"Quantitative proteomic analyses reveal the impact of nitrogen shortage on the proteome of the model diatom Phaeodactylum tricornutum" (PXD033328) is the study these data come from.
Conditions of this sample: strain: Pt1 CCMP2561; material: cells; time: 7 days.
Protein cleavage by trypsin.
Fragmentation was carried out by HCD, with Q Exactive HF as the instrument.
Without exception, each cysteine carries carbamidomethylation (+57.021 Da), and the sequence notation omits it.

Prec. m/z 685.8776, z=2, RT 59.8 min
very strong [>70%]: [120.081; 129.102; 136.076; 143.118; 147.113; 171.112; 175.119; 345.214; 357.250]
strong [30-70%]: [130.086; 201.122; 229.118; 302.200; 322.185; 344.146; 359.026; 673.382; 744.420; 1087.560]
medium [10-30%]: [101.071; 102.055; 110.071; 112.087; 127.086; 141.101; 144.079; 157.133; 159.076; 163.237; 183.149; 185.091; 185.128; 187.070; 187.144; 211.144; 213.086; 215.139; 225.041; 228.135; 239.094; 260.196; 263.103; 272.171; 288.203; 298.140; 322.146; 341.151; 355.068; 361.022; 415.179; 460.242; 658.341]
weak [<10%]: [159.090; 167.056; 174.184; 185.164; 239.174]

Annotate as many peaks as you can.
147.113 [y1], 260.196 [y2], 357.250 [y3], 673.382 [y7], 744.420 [y8], 1087.560 [y11], 171.112 [b2], 129.102 [y1-H2O], 130.086 [y1-NH3], 143.118 [a2], 344.146 [internal LDD], 415.179 [internal ALDD]

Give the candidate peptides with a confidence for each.
VALDDLAGSTAPLK
Confidence: 99%